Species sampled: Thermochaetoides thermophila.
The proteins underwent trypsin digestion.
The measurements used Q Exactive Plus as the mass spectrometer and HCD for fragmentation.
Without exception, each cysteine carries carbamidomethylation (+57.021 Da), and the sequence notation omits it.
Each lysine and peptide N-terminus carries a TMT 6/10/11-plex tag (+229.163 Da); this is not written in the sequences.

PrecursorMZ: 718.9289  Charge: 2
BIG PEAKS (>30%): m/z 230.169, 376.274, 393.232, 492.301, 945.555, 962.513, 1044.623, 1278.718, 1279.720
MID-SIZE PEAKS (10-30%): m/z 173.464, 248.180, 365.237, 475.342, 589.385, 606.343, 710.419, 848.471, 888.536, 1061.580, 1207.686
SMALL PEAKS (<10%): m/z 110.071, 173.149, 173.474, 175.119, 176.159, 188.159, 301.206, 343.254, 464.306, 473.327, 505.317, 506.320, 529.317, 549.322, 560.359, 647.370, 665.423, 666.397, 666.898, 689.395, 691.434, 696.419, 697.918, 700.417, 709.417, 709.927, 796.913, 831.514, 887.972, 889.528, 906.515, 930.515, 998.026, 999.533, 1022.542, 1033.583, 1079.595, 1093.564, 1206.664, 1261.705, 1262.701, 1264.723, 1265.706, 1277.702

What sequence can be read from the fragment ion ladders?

Precursor at m/z 718.9289 and 2+, hence neutral mass 1435.843 Da.

We read the y series from the C-terminus, starting from water plus a proton (19.018):
y1 376.274: +357.256 = K(+229.16)
y2 475.342: +99.068 = V
y3 589.385: +114.043 = N
y5 831.514: +242.129 = perhaps E + L/I (order unknown)
y6 888.536: +57.022 = G
y7 945.555: +57.019 = G
y8 1044.623: +99.068 = V
How far from the last y ion to MH+? 392.23 = Y with the terminal +229.16

b series read N-terminus first; origin at a proton (1.007):
b1 393.232: +392.225 = Y with the terminal +229.16
b2 492.301: +99.069 = V
b3 549.322: +57.021 = G
b4 606.343: +57.021 = G
b6 848.471: +242.128 = perhaps E + L/I (order unknown)
b7 962.513: +114.042 = N
b8 1061.580: +99.067 = V
Whole peptide (MH+, less water) minus the last b ion: 357.26 = K(+229.16)

These steps get as far as YVGG{242.128}NVK, leaving the gaps open.

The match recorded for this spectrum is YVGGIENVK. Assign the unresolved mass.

IE weighs 242.127, for the gap of 242.128.
Whole peptide: calculated 1435.844 Da, measured 1435.843.

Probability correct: 0.99
Marked peaks: 376.274 [y1] | 475.342 [y2] | 589.385 [y3] | 831.514 [y5] | 888.536 [y6] | 945.555 [y7] | 1044.623 [y8] | 393.232 [b1] | 492.301 [b2] | 549.322 [b3] | 606.343 [b4] | 848.471 [b6] | 962.513 [b7] | 1061.580 [b8] | 700.417 [y4-H2O] | 365.237 [a1] | 464.306 [a2] | 1033.583 [a8] | 709.927 [precursor-H2O 2+] | 710.419 [precursor-NH3 2+] | 230.169 [tag ion]